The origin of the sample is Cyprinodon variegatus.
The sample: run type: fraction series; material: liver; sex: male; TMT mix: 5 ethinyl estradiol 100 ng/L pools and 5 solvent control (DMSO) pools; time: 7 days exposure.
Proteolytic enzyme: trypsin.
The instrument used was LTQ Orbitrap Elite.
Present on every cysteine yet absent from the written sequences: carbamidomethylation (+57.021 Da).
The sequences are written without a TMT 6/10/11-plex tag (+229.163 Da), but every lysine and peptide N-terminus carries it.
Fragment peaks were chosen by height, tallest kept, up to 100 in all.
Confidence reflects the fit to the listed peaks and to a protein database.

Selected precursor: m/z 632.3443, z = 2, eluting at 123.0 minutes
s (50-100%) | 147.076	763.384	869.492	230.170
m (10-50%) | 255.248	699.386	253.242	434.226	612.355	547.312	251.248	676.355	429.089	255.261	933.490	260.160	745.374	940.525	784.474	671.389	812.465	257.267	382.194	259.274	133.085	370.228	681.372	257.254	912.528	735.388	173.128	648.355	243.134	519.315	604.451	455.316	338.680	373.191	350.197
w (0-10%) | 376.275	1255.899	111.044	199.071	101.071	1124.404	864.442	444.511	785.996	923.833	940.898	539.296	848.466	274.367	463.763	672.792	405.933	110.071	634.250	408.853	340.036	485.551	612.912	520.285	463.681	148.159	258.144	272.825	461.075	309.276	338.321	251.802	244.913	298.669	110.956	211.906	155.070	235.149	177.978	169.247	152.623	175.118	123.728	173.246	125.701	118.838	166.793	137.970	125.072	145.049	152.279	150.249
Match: GM[+15.9949]LESIGALQ
Probability correct: 0.99
Could also be: none in contention
Modified residues: oxidation on M2 | Theoretical neutral mass: 1262.6743 Da | Bonds covered: 7 of 9 | Protein match: Glutaredoxin-1 (A0A3Q2D8X5) | Residues: 97-106 | Organism: Cyprinodon variegatus | Order not shown by the fragments: G1-M2, I6-G7
Peak annotations:
147.076 y1
260.160 y2
434.226 b2
547.312 b3
676.355 b4
763.384 b5
933.490 b7
243.134 y2-NH3
370.228 b2-CH4SO
612.355 b4-CH4SO
699.386 b5-CH4SO
745.374 b5-H2O
812.465 b6-CH4SO
869.492 b7-CH4SO
940.525 b8-CH4SO
519.315 a3
648.355 a4
735.388 a5
258.144 SIG internal
101.071 immonium Q
230.170 intact tag